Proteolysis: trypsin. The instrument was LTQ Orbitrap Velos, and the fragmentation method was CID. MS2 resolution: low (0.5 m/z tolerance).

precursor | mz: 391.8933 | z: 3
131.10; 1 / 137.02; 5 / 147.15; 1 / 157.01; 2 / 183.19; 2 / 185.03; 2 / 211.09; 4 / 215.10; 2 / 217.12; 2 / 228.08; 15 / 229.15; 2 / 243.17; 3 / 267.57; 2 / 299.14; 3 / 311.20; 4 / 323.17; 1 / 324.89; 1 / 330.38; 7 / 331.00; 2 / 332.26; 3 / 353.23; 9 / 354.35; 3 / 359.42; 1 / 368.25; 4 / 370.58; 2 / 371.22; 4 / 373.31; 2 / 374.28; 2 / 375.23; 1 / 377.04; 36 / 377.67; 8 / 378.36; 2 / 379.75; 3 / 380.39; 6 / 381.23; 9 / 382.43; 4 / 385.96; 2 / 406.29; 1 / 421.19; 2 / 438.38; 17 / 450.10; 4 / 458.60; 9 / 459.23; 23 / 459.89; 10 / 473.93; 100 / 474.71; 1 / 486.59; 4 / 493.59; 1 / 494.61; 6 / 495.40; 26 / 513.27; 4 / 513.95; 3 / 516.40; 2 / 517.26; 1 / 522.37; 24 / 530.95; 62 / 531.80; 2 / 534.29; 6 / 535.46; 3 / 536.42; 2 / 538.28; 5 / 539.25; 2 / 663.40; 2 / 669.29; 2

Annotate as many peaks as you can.
534.29 = y4, 663.40 = y5 +E, 332.26 = y5²⁺, 438.38 = y7²⁺ +VL, 473.93 = y8²⁺ +A, 530.95 = y9²⁺ +N, 228.08 = b2 +LN, 299.14 = b3 +A, 211.09 = b2-NH3, 381.23 = b4-NH3, 535.46 = y4 M+1

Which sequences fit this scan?
1. LNAVLEQMKK [firm]

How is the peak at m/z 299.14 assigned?
m/z 299.14: b3, the first 3 residues (LNA), charge 1+.

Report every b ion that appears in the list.
b2 and b3.